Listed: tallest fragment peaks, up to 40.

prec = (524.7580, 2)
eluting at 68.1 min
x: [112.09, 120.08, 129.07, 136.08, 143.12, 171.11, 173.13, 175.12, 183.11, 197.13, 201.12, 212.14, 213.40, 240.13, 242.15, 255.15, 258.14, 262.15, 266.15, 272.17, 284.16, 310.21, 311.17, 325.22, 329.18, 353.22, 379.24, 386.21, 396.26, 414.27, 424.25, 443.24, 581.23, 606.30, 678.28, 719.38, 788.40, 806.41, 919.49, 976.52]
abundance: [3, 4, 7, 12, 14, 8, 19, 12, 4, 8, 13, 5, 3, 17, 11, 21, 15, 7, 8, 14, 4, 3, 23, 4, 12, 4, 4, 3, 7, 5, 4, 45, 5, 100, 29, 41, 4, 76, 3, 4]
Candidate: GLSLPPAC[+47.9847]SR
Certainty: good, 85%
Precursor mass error: -0.4 ppm
From protein: Creatine kinase S-type, mitochondrial (Ckmt2, Q6P8J7)
Protein's organism: Mus musculus
Measured neutral mass: 1047.501 Da
Marked peaks:
175.12 y1
262.15 y2
581.23 y5
678.28 y6
171.11 b2
258.14 b3
240.13 b3-18
353.22 b4-18
143.12 a2
112.09 R-17 immonium

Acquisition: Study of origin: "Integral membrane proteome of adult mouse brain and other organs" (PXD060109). The sample is from Mus musculus. Conditions of this sample: genotype: wild type; material: skeletal muscle; extract: integral membrane fraction (carbonate-extracted); time: adult. Protein digestion was performed with trypsin.